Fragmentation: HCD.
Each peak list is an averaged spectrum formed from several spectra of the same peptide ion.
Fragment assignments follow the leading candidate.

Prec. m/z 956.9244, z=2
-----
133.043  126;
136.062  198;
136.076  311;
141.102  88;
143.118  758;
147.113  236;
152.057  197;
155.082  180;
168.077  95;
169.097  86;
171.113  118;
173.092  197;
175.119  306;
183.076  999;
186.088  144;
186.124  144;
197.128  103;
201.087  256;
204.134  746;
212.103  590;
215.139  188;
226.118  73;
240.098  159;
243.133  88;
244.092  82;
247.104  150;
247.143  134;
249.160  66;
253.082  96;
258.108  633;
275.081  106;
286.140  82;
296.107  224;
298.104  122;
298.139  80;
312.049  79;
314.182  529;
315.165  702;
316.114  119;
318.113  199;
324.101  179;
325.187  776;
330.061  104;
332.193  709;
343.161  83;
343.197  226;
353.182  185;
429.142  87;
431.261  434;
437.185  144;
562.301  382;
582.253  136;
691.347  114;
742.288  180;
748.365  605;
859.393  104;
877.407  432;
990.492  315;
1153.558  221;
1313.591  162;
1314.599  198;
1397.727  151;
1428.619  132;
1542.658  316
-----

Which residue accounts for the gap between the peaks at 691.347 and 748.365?
The step is 57.018; glycine (G) has residue mass 57.021 and matches it.

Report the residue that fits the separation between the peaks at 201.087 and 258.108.
A gap of 57.021 fits glycine (G), residue mass 57.021.

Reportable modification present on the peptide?
Yes, report deamidation on N6 and carbamidomethylation on C7.

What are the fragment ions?
147.113: y1; 204.134: y2; 332.193: y3; 431.261: y4; 562.301: y5; 691.347: y6; 748.365: y7; 877.407: y8; 990.492: y9; 1153.558: y10; 1313.591: y11; 1428.619: y12; 1542.658: y13; 201.087: b2; 258.108: b3; 186.124: y2-18; 314.182: y3-18; 315.165: y3-17; 859.393: y8-18; 183.076: b2-18; 240.098: b3-18; 353.182: b4-18; 582.253: b6-18; 742.288: b7-18; 173.092: a2; 143.118: internal-GI-28; 171.113: internal-GI; 186.088: internal-QG; 215.139: internal-LE-28; 243.133: internal-LE; 296.107: internal-C(cam)Y-28; 298.104: internal-EGE-18; 316.114: internal-EGE; 318.113: internal-GEM; 324.101: internal-C(cam)Y; 343.161: internal-INN(deam); 437.185: internal-C(cam)YL; 133.043: imm(C(cam)); 136.076: imm(Y); 1314.599: y11 iso1

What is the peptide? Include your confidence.
EAGINN(deam)C(cam)YLEGEMVQGK, 90%; or EAGIN(deam)NC(cam)YLEGEMVQGK, 10%
Too few site-determining ions to place the modification firmly.